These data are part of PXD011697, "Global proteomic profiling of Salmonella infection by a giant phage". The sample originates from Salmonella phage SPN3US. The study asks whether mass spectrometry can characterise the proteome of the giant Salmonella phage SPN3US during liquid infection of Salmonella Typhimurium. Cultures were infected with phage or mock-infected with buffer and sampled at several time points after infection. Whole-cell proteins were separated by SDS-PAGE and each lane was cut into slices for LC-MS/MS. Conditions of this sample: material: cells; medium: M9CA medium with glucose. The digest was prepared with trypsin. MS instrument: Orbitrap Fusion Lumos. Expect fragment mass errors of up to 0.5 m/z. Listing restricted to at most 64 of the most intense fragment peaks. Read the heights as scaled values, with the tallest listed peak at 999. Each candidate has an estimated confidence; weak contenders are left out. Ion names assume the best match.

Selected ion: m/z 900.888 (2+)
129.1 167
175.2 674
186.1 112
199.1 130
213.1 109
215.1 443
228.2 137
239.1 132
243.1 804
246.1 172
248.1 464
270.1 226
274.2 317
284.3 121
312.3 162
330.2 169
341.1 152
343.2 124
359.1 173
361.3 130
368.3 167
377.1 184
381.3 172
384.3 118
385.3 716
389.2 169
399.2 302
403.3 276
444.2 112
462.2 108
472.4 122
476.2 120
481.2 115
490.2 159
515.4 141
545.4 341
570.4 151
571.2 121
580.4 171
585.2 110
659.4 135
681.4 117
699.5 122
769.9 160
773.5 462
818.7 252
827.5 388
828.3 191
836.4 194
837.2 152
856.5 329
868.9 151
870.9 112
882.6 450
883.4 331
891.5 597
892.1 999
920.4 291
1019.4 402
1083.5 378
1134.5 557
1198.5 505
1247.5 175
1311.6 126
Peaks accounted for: 175.2 [y1 +R] | 385.3 [y3 +PI] | 545.4 [y4 +C[Carbamidomethyl]] | 659.4 [y5 +N] | 773.5 [y6 +N] | 920.4 [y7 +M[Oxidation]] | 1083.5 [y8 +Y] | 1198.5 [y9 +D] | 1311.6 [y10 +I] | 243.1 [b2 +IE] | 330.2 [b3 +S] | 490.2 [b4 +C[Carbamidomethyl]] | 368.3 [y3-NH3] | 312.3 [b3-H2O] | 472.4 [b4-H2O] | 585.2 [b5-H2O] | 215.1 [a2] | 462.2 [a4] | 892.1 [precursor-H2O^2]
Top hit: IESC[Carbamidomethyl]IDYM[Oxidation]NNC[Carbamidomethyl]PIR (confidence 99%)
Calculated monoisotopic mass: 1799.7641 Da; Share of listed intensity explained: 42%; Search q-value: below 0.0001; Protein: Putative transcriptional regulator (SPN3US_0101, G5DEJ4); Position in protein: 91-104